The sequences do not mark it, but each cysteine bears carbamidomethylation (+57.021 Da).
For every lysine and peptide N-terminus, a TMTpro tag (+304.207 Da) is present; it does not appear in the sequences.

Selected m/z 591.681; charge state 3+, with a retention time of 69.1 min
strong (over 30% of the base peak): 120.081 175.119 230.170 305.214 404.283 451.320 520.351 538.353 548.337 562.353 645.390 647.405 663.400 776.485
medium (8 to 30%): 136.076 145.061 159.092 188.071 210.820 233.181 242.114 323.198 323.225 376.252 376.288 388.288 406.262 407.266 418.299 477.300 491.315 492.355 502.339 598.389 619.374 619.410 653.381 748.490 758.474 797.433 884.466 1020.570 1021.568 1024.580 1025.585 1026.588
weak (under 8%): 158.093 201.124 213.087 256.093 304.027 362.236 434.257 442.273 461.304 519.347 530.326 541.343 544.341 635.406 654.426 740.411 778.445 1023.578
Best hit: VSATLLSGSDSK
Est. probability: 0.99
Molecular formula: C64[13C]14H135N15[15N]4O26
Calculated monoisotopic mass: 1772.0177 Da
Matched intensity: 46%
Bonds covered: 11 of 11
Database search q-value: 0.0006
Peak annotations: y1 = 451.320, y2 = 538.353, y3 = 653.381, y4 = 740.411, y5 = 797.433, y6 = 884.466, b1 = 404.283, b2 = 491.315, b3 = 562.353, b4 = 663.400, b5 = 776.485, b3-H2O = 544.341, b4-H2O = 645.390, b5-H2O = 758.474, a1 = 376.288, a4 = 635.406, a5 = 748.490, int. SG = 145.061, int. LS = 201.124, whole tag = 305.214

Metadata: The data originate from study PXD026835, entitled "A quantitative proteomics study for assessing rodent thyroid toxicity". Sample organism: Rattus norvegicus. Conditions of this sample: strain: Wistar (RjHan:WI), male; material: liver; fraction: 1. Protease: trypsin. The spectra come from Q Exactive HF, and fragmentation was by HCD.